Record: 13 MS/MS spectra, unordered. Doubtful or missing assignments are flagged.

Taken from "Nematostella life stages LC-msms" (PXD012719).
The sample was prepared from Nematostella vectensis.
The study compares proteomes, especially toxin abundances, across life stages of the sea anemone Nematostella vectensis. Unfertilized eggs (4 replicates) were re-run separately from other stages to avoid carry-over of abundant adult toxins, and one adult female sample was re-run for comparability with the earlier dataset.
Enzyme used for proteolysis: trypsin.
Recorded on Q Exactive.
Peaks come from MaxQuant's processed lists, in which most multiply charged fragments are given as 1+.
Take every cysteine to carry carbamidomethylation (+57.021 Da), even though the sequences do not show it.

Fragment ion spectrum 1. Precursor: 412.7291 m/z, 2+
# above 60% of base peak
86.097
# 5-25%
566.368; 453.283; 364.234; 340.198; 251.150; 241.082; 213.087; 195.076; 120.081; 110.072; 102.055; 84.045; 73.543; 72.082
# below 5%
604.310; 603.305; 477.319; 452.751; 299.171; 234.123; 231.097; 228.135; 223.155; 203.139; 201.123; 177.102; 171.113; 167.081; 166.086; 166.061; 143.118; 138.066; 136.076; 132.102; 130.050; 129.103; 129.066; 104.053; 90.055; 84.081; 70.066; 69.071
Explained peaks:
y1 90.055
y2 203.139
y3 340.198
y4 453.283
y5 566.368
b2-H2O 241.082
b5-H2O 604.310
a1 102.055
a2 231.097
internal-IH-CO 223.155
internal-IH 251.150
internal-LIH 364.234
internal-LIHL 477.319
E-H2O immonium 84.045
L/I immonium 86.097
H immonium 110.072
Rank 1: EELIHLA
Certainty: confident
Modifications: none
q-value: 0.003
Neutral mass: 823.444 Da

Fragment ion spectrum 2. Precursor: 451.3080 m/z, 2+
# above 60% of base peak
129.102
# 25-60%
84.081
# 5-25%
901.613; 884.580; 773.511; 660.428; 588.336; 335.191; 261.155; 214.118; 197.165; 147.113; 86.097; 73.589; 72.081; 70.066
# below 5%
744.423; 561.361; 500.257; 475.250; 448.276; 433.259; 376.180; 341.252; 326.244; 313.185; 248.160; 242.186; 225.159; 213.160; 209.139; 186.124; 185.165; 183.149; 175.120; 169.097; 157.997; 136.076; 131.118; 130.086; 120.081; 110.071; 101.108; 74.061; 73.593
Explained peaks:
y1 147.113
y2 248.160
y3 335.191
y4 448.276
y5 561.361
y6 660.428
y7 773.511
b2 242.186
b3 341.252
y1-H2O 129.102
y1-NH3 130.086
b2-NH3 225.159
a1 101.108
internal-LVL 326.244
V immonium 72.081
T immonium 74.061
K-NH3 immonium 84.081
L/I immonium 86.097
Rank 1: KLVLLSTK
Certainty: confident
Modifications: none
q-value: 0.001
Neutral mass: 900.601 Da

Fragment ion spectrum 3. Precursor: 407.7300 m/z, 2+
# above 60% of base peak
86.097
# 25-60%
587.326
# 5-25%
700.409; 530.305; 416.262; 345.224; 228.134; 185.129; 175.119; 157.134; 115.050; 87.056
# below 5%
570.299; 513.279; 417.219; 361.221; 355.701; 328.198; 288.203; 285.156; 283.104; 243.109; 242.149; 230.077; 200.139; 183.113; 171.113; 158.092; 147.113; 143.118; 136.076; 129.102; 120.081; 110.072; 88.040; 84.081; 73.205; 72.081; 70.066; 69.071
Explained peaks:
y1 175.119
y2 288.203
y3 345.224
y4 416.262
y5 530.305
y6 587.326
y7 700.409
b1 115.050
b2 228.134
b3 285.156
y1-NH3 158.092
y3-NH3 328.198
y5-NH3 513.279
y6-NH3 570.299
a1 87.056
a2 200.139
internal-IG-CO 143.118
internal-IG 171.113
internal-AGL 242.149
internal-GNA 243.109
L/I immonium 86.097
Rank 1: [Carbamyl]-AIGNAGLR
Certainty: probable
Modifications: carbamylation on the N-terminus
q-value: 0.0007
Neutral mass: 813.445 Da

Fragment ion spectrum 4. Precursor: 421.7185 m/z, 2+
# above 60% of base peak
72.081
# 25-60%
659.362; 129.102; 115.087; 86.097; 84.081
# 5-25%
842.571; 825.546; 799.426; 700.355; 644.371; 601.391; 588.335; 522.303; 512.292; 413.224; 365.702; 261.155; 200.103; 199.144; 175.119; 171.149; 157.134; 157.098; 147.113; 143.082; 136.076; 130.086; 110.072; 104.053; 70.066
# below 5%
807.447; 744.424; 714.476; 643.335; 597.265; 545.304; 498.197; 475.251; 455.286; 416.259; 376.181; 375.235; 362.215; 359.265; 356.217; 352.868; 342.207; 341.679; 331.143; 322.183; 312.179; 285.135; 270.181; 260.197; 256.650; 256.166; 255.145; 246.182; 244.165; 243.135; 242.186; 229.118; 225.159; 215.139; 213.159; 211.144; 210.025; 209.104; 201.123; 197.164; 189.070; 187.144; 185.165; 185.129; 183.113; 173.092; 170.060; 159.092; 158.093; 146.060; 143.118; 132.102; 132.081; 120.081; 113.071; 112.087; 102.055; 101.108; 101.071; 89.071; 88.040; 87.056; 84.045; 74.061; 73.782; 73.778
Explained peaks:
y1 175.119
y2 312.179
y3 413.224
y4 512.292
y4++ 256.650
y5 643.335
y6 700.355
b1 143.082
b2 200.103
b3 331.143
y1-NH3 158.093
y6-H2O++ 341.679
a1 115.087
V immonium 72.081
T immonium 74.061
M immonium 104.053
H immonium 110.072
R-NH3 immonium 112.087
Rank 1: [Carbamyl]-VGMVTHR
Certainty: likely
Neutral mass: 841.422 Da

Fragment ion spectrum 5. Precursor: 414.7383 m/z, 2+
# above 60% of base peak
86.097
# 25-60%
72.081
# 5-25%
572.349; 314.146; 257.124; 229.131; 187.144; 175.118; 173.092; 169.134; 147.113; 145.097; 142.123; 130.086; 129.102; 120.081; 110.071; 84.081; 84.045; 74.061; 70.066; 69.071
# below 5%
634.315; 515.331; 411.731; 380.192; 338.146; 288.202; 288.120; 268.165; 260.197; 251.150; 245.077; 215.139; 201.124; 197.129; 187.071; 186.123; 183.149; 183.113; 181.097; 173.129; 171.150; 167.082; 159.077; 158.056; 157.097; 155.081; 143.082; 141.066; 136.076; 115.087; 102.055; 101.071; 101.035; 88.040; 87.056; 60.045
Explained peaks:
y1 175.118
y2 288.202
y5 515.331
y6 572.349
b1 101.035
b2 158.056
b3 257.124
b4 314.146
a3 229.131
internal-GV-CO 129.102
internal-GV 157.097
V immonium 72.081
L/I immonium 86.097
Rank 1: [Carbamyl]-GGVGVGALR
Certainty: probable
Modifications: carbamylation on the N-terminus
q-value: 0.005
Neutral mass: 827.462 Da

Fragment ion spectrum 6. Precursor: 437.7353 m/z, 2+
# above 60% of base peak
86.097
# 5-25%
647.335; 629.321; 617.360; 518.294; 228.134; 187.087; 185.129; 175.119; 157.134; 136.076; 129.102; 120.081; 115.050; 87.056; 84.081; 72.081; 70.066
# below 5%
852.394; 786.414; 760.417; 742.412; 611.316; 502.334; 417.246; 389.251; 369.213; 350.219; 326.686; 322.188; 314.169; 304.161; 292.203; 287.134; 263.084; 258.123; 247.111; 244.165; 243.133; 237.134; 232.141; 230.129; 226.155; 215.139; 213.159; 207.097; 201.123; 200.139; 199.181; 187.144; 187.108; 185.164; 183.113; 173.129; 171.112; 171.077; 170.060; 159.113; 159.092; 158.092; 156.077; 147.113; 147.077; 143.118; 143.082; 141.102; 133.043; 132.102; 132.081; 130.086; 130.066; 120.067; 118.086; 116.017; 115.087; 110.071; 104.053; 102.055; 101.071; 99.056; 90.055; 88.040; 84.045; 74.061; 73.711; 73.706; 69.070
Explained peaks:
y1 175.119
y2 304.161
y3 417.246
y4 518.294
y5 647.335
y6 760.417
b1 115.050
b2 228.134
y1-NH3 158.092
y2-NH3 287.134
y5-H2O 629.321
y6-H2O 742.412
a1 87.056
a2 200.139
internal-TI-CO 187.144
internal-TI 215.139
internal-LE 243.133
T immonium 74.061
E-H2O immonium 84.045
L/I immonium 86.097
E immonium 102.055
Rank 1: [Carbamyl]-ALETIER
Certainty: probable
Modifications: carbamylation on the N-terminus
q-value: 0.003
Neutral mass: 873.456 Da

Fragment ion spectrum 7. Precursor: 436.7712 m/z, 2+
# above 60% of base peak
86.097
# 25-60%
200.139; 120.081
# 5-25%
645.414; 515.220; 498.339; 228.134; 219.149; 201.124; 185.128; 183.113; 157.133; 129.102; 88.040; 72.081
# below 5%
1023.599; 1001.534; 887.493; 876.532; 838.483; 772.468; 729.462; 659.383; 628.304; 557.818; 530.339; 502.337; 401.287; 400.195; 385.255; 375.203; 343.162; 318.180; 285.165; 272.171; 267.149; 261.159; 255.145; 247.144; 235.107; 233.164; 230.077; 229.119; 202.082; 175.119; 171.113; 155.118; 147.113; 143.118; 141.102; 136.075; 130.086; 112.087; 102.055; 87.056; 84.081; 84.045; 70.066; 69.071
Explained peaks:
y1 175.119
y2 272.171
y3 385.255
y4 498.339
y5 645.414
b2 228.134
b3 375.203
y2-NH3 255.145
a1 87.056
a2 200.139
internal-IF-CO 233.164
internal-IF 261.159
P immonium 70.066
L/I immonium 86.097
R-NH3 immonium 112.087
F immonium 120.081
Rank 1: NIFILPR
Certainty: possible
Neutral mass: 871.528 Da

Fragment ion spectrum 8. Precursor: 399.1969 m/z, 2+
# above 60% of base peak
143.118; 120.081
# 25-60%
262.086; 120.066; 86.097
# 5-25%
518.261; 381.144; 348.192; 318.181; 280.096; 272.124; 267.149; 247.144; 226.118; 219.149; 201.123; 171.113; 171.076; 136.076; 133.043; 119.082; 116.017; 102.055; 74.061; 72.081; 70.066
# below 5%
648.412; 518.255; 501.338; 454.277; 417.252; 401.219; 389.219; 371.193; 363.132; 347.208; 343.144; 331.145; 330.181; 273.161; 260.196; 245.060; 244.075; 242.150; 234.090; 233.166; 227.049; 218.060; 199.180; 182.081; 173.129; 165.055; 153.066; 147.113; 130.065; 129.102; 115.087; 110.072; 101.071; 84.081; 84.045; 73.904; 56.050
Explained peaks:
y1 120.066
y2 280.096
y3 381.144
b2 171.113
b3 318.181
b4 417.252
y1-H2O 102.055
y2-H2O 262.086
y3-H2O 363.132
a2 143.118
internal-VT-CO 173.129
internal-VT 201.123
internal-FV-CO 219.149
internal-FV 247.144
internal-FVT-H2O 330.181
internal-FVT 348.192
V immonium 72.081
T immonium 74.061
L/I immonium 86.097
F immonium 120.081
C(cam) immonium 133.043
Rank 1: GLFVTCT
Certainty: probable
Modifications: only the fixed ones
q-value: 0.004
Neutral mass: 796.379 Da

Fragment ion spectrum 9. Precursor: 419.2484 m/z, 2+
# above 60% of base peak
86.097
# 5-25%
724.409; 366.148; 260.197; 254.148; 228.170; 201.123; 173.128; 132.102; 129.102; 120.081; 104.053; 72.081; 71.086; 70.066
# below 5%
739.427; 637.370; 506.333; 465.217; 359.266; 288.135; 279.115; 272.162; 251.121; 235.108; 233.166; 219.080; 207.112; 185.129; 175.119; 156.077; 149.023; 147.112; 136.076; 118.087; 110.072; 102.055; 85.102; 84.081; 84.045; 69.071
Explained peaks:
y1 132.102
y2 260.197
y3 359.266
y4 506.333
y5 637.370
y6 724.409
b2 201.123
a2 173.128
internal-SM 219.080
internal-VK 228.170
internal-MF-CO 251.121
internal-MF 279.115
internal-SMF 366.148
internal-SMFV 465.217
V immonium 72.081
K-NH3 immonium 84.081
L/I immonium 86.097
M immonium 104.053
F immonium 120.081
Rank 1: ISMFVKL
Certainty: confident
Modifications: none
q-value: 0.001
Neutral mass: 836.482 Da

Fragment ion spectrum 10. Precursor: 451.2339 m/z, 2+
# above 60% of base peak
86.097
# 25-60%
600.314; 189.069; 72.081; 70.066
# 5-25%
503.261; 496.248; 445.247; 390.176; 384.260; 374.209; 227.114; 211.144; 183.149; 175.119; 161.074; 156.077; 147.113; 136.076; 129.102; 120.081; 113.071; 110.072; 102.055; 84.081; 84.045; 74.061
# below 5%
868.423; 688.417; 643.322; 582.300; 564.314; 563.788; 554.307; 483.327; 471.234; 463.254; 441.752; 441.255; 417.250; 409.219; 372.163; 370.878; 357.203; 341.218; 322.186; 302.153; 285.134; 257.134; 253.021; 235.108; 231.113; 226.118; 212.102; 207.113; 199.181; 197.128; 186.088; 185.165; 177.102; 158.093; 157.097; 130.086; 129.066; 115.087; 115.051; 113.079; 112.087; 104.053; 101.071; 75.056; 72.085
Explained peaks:
y1 156.077
y2 227.114
y3 390.176
y4 503.261
y5 600.314
y6++ 357.203
b2 189.069
b3 302.153
a2 161.074
internal-LP-CO 183.149
internal-YA-CO 207.113
internal-LP 211.144
internal-YA 235.108
internal-PLY 374.209
internal-PLYA 445.247
P immonium 70.066
L/I immonium 86.097
M immonium 104.053
H immonium 110.072
Y immonium 136.076
Rank 1: GMLPLYAH
Certainty: confident
Modifications: none
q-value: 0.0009
Neutral mass: 900.453 Da

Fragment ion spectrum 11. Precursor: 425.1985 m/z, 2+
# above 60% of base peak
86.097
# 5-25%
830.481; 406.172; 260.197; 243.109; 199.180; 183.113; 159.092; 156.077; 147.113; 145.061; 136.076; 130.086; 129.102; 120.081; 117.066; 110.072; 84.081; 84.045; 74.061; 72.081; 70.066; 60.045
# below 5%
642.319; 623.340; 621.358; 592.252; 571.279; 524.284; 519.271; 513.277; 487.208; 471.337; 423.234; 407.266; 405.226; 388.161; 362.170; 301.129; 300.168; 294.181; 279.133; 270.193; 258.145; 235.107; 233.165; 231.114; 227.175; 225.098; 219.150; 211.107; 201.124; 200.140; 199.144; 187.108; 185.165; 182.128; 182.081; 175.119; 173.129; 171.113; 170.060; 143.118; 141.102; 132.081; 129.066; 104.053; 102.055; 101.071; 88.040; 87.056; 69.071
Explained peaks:
y2 243.109
y3 406.172
y4 592.252
b2 145.061
b3 258.145
y1-H2O 88.040
y2-H2O 225.098
y3-H2O 388.161
a1 60.045
a2 117.066
internal-GL-CO 143.118
internal-GL 171.113
internal-LW 300.168
internal-YH 301.129
internal-WYH 487.208
L/I immonium 86.097
H immonium 110.072
Y immonium 136.076
W immonium 159.092
Rank 1: SGLWYHS
Certainty: unlikely
Neutral mass: 848.382 Da

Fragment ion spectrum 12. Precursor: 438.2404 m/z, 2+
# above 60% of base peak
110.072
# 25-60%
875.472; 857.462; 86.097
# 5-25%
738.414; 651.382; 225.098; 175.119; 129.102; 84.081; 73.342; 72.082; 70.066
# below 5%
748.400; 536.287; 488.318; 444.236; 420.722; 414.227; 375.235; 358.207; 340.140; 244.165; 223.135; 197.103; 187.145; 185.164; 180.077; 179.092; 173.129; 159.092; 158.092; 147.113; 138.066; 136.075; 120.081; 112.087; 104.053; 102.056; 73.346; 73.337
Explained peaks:
y1 175.119
y3 375.235
y4 488.318
y5 651.382
y6 738.414
b2 225.098
y1-NH3 158.092
y3-NH3 358.207
a2 197.103
p 875.472
L/I immonium 86.097
H immonium 110.072
R-NH3 immonium 112.087
Y immonium 136.075
Rank 1: HSYISLR
Certainty: confident
Modifications: none
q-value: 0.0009
Neutral mass: 874.466 Da

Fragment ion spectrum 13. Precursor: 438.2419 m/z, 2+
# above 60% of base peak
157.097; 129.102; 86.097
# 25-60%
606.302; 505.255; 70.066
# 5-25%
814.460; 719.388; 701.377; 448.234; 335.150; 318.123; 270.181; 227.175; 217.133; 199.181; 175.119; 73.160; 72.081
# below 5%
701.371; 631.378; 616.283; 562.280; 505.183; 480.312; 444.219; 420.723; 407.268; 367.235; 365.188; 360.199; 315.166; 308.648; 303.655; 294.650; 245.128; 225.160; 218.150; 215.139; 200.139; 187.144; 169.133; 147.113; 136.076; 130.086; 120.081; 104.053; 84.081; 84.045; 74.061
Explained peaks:
y1 175.119
y2 335.150
y3 448.234
y4 505.255
y5 606.302
y5++ 303.655
y6 719.388
y6++ 360.199
b1 157.097
b2 270.181
b6 701.371
y2-NH3 318.123
y5-H2O++ 294.650
y6-H2O 701.377
a1 129.102
internal-LT-CO 187.144
internal-LT 215.139
T immonium 74.061
L/I immonium 86.097
Rank 1: [Carbamyl]-ILTGICR
Certainty: probable
Modifications: carbamylation on the N-terminus
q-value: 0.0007
Neutral mass: 874.469 Da